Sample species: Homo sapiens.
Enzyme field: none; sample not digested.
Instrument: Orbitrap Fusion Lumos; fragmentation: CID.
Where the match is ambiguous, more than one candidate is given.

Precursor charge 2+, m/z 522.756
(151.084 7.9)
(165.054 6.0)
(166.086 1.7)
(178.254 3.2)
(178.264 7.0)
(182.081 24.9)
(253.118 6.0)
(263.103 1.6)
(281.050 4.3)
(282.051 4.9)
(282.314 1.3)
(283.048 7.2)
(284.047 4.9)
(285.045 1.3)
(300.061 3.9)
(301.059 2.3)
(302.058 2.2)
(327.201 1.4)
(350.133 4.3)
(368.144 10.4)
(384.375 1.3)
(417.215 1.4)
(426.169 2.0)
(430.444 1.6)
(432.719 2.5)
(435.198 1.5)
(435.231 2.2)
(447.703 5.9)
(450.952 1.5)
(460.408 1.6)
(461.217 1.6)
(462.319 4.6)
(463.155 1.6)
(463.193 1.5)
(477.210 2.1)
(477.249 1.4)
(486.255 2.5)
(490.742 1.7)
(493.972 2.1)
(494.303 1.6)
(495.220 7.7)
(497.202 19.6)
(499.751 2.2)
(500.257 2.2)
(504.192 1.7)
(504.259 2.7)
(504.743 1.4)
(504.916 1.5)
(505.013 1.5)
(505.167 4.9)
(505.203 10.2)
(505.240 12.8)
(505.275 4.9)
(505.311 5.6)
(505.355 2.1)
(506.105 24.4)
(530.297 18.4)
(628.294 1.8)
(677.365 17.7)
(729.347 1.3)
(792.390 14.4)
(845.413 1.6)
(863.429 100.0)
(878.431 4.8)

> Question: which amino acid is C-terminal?
Residue: tyrosine (Y).

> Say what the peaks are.
y1: 182.081
y2: 253.118
y3: 368.144
y5: 628.294
y6: 729.347
b4: 417.215
b5: 530.297
b6: 677.365
b7: 792.390
b8: 863.429
y3-H2O: 350.133
y4-H2O: 497.202
b8-H2O: 845.413
internal-FD: 263.103

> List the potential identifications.
* FPATLFDAY (high, 98%)

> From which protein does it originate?
Ceruloplasmin (CP, P00450), residues 317 to 325.

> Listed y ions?
y1, y2, y3, y5 and y6.

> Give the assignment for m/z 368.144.
The ion at m/z 368.144 is y3, corresponding to the last 3 residues (DAY), charge 1+.

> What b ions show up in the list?
b4, b5, b6, b7 and b8.